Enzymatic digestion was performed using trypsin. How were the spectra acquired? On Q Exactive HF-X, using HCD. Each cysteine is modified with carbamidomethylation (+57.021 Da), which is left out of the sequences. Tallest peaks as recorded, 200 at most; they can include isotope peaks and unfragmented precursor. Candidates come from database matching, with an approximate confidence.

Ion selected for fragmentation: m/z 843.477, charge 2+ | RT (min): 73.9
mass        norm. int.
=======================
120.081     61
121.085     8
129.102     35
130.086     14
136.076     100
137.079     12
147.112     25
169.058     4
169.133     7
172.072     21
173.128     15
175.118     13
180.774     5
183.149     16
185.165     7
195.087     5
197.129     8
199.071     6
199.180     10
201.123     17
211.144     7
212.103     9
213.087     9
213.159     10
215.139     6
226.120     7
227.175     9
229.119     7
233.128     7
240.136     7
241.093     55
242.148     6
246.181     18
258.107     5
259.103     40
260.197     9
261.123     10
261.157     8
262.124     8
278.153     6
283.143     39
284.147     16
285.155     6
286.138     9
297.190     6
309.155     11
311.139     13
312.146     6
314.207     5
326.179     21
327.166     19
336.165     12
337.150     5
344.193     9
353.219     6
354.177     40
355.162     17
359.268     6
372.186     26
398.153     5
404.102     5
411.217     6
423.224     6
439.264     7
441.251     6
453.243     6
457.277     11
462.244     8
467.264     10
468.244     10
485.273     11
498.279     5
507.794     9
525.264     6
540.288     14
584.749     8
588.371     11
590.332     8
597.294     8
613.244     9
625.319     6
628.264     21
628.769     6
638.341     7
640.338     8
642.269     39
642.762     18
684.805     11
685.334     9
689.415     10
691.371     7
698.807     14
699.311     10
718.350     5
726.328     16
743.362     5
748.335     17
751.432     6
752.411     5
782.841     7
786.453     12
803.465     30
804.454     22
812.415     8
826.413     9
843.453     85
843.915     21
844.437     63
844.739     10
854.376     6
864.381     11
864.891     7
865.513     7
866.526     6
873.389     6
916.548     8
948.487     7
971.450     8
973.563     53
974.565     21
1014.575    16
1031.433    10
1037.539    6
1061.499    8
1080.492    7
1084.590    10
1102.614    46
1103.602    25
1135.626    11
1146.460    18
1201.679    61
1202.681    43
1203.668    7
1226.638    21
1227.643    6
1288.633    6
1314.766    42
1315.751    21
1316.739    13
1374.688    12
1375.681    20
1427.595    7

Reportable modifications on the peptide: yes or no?
None.

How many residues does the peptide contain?
A total of 17 residues.

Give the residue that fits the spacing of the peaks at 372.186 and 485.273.
Subtraction gives 113.087, which matches the residue mass of leucine or isoleucine (L/I) (113.084).

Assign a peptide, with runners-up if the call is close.
- GNSIIVEGINTGTAIVK [high]

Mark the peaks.
y1 = 147.112 | y2 = 246.181 | y3 = 359.268 | y6 = 588.371 | y7 = 689.415 | y8 = 803.465 | y9 = 916.548 | y10 = 973.563 | y11 = 1102.614 | y12 = 1201.679 | y13 = 1314.766 | b2 = 172.072 | b3 = 259.103 | b4 = 372.186 | b5 = 485.273 | y1-18 = 129.102 | y1-17 = 130.086 | y11-18 = 1084.590 | b3-18 = 241.093 | b4-18 = 354.177 | b4-17 = 355.162 | b5-18 = 467.264 | b5-17 = 468.244 | a4 = 344.193 | a5 = 457.277 | GIN internal = 285.155 | VEG internal = 286.138 | SII internal = 314.207 | y10 iso1 = 974.565 | y12 iso1 = 1202.681

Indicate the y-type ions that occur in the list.
y1, y2, y3, y6, y7, y8, y9, y10, y11, y12 and y13.